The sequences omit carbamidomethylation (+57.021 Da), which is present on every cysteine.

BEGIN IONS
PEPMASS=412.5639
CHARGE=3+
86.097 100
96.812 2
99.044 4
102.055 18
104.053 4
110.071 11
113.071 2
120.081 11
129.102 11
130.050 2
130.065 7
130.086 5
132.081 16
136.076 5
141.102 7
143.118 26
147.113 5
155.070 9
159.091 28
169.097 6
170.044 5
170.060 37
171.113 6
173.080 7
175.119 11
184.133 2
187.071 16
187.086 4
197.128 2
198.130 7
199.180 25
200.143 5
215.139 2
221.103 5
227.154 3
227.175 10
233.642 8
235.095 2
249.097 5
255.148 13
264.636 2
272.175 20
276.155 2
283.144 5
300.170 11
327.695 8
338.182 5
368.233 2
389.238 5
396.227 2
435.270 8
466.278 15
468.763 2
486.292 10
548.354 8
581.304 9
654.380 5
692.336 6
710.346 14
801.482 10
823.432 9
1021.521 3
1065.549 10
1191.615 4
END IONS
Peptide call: WILLEDYRK (prob. 99%)
Chemical formula: C59H90N14O15
Share of listed intensity explained: 42%
Cleavages seen: 6 of 8
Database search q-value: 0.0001
Protein match: Adenosine deaminase 2 (ADA2, Q9NZK5)
Stretches of unproven order: W1-I2, Y7-R8
Fragment matches: [(86.097, "immonium L/I"), (159.091, "immonium W"), (272.175, "a2+"), (102.055, "immonium E"), (466.278, "y3+"), (710.346, "y5+"), (300.170, "b2+"), (129.102, "y1-H2O+"), (581.304, "y4+"), (823.432, "y6+"), (233.642, "y3++"), (692.336, "y5-H2O+"), (130.086, "y1-NH3+"), (136.076, "immonium Y"), (147.113, "y1+"), (468.763, "y7++")]

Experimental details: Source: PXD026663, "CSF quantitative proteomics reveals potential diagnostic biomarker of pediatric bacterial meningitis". The biological source of the sample is Homo sapiens. Sample conditions: material: cerebrospinal fluid. Protease used: trypsin. Instrument of acquisition: Q Exactive. These are deconvoluted peaks, so an ion of higher charge, the precursor included, can appear at its 1+ m/z.